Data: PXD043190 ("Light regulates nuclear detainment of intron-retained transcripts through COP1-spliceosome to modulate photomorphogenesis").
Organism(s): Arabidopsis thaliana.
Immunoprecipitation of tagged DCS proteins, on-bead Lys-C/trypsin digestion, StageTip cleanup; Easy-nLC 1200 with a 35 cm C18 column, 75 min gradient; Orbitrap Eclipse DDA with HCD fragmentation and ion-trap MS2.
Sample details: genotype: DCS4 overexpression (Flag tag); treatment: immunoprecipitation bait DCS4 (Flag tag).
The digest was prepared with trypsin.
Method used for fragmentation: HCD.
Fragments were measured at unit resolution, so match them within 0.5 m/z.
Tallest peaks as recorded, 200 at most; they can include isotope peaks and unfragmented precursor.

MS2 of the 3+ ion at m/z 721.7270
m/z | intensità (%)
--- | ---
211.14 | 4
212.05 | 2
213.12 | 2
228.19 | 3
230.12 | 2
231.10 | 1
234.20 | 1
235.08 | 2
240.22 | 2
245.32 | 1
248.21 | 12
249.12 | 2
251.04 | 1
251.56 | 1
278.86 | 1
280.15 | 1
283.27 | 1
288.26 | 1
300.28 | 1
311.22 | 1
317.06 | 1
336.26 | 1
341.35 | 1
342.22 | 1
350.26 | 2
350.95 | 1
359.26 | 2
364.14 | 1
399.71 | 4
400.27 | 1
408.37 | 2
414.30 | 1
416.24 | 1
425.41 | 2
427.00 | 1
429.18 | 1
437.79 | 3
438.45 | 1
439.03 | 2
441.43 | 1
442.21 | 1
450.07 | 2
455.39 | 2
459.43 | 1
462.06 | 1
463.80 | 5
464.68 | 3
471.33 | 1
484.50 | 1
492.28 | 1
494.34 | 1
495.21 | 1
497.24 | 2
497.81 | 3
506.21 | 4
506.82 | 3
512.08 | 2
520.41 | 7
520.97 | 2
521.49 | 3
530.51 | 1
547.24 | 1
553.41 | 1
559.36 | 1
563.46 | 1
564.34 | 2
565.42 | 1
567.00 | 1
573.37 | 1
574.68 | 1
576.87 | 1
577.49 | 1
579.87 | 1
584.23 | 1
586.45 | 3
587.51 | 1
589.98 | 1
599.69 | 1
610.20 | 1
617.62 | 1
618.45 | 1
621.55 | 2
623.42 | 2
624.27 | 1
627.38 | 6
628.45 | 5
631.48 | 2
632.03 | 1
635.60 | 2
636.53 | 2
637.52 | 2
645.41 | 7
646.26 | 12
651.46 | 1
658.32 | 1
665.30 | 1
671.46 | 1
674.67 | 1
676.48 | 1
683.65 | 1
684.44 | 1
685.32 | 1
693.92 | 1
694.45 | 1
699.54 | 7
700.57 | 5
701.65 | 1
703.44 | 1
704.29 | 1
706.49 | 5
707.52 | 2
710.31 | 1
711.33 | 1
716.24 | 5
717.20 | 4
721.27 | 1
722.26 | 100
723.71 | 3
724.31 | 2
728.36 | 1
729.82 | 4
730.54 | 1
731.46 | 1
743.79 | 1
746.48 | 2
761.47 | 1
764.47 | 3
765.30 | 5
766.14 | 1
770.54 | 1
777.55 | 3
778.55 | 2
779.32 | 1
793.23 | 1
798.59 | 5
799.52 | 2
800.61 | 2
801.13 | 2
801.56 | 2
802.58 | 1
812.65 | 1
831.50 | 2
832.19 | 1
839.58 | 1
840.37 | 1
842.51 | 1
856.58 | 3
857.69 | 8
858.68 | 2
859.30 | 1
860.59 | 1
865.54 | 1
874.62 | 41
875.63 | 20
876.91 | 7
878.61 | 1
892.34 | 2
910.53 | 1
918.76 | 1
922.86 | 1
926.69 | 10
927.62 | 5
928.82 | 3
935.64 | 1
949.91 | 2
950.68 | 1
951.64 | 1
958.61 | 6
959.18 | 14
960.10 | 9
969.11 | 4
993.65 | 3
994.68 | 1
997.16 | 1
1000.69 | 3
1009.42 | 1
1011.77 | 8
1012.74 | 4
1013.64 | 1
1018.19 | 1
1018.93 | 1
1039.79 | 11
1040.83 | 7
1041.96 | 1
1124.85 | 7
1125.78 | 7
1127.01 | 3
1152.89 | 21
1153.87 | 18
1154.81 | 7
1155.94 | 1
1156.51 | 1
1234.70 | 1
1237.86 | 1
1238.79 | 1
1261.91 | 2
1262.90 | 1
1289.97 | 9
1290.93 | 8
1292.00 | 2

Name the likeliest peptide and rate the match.
ARPNFIVQLLHPAAANSDTK - 0.99

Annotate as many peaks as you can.
  228.19 b2+
  248.21 y2+
  520.41 b9++
  586.45 b5+
  587.51 b5+ iso1
  645.41 b11++
  699.54 b6+
  706.49 y7+
  707.52 y7+ iso1
  729.82 b13++
  765.30 b14++
  777.55 y8+
  778.55 y8+ iso1
  798.59 b7+
  799.52 b7+ iso1
  856.58 y9-H2O+
  857.69 b16++
  874.62 y9+
  875.63 y9+ iso1
  926.69 b8+
  927.62 b8+ iso1
  958.61 b18++
  993.65 y10-H2O+
  994.68 y10-H2O+ iso1
  1011.77 a9+ or y10+
  1039.79 b9+
  1040.83 b9+ iso1
  1152.89 b10+
  1153.87 b10+ iso1
  1237.86 y12+
  1238.79 y12+ iso1
  1289.97 b11+
  1290.93 b11+ iso1